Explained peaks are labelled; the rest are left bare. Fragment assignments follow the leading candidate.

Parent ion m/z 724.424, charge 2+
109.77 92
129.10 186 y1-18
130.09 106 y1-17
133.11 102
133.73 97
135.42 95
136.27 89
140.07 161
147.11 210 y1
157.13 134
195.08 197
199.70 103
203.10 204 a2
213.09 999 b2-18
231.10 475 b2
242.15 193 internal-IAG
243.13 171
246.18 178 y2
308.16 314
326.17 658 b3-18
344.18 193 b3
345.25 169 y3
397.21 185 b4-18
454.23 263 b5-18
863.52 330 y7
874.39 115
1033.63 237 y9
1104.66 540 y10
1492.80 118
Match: ETIAGLLELYVVK (secure, 99%)
Explained intensity: 74% | Bonds covered: 7 of 12 | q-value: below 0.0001 | Species: Bacillus subtilis | Residues whose order the peaks leave open: E1-T2, G5-L6, L7-Y10

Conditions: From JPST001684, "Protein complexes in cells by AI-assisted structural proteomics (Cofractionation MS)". The sample under study is from Bacillus subtilis subsp. subtilis str. 168. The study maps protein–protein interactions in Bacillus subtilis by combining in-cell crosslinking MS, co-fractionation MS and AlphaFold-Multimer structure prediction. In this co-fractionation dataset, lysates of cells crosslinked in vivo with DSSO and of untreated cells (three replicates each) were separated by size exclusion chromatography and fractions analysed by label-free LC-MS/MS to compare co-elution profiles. The digest was prepared with trypsin. Spectra were acquired on Q Exactive.